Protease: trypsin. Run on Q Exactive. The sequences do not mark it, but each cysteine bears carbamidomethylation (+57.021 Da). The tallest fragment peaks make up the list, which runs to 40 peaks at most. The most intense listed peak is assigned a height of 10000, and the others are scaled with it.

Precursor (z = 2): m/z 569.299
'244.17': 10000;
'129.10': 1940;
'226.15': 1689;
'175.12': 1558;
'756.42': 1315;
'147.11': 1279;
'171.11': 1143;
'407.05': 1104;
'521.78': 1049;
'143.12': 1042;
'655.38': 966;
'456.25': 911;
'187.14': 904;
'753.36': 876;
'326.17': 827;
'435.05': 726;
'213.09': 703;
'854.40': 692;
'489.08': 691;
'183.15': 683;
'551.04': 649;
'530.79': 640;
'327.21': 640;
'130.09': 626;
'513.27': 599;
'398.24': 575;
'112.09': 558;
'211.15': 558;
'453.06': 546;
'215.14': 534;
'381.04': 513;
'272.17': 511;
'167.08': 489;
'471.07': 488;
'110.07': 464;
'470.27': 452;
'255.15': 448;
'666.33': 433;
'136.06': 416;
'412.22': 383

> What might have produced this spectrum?
LGITSGLAT(+79.97)PK
Reliability: confident

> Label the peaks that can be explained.
147.11: y1, 244.17: y2, 666.33: y6, 753.36: y7, 854.40: y8, 171.11: b2, 129.10: y1-H2O, 130.09: y1-NH3, 226.15: y2-H2O, 327.21: y3-H3PO4, 398.24: y4-H3PO4, 655.38: y7-H3PO4, 756.42: y8-H3PO4, 143.12: a2, 187.14: int IT-CO, 215.14: int IT